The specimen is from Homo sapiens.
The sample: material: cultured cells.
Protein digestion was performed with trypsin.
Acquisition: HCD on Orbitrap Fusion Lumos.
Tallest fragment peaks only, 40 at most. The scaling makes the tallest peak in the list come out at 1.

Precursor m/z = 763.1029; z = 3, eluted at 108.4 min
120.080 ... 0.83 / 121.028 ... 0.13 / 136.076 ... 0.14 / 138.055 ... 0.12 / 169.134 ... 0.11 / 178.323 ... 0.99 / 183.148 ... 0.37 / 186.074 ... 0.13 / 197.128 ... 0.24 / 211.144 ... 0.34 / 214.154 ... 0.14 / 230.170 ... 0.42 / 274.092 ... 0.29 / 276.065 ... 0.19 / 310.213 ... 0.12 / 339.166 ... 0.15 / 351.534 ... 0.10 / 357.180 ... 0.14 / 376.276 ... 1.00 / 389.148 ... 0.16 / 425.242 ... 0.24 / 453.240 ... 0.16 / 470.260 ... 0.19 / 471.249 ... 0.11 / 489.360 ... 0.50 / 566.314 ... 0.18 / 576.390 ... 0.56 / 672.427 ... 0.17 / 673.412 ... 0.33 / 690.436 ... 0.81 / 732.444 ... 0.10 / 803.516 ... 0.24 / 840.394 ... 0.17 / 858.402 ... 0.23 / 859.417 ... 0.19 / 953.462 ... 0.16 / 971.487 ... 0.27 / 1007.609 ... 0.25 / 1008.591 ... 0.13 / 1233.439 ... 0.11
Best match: QLDLLC(+57.02)DIPLVGFINSLK(+229.16)
Estimated confidence: 0.99
Not ruled out: none found
Mods: carbamidomethylation on C6 and a TMT 6/10/11-plex tag on K18 | Formula: C102[13C]4H176N23[15N]O29S | Monoisotopic mass: 2286.2860 Da | Precursor error: +0.4 ppm | Intensity explained: 69% | From protein: U3 small nucleolar RNA-interacting protein 2 (RRP9, O43818)
Peak annotations:
ion	m/z
imm. F	120.080
internal IP-CO	183.148
internal IP	211.144
a(2)	214.154
whole tag	230.170
internal C(+57.02)D	276.065
internal PLV	310.213
b(3)-H2O	339.166
b(3)	357.180
y(1)	376.276
internal LC(+57.02)D	389.148
b(4)	470.260
y(2)	489.360
b(5)-NH3	566.314
y(3)	576.390
y(4)-H2O	672.427
y(4)-NH3	673.412
y(4)	690.436
y(5)	803.516
b(7)-H2O	840.394
b(7)	858.402
b(8)	971.487
y(7)	1007.609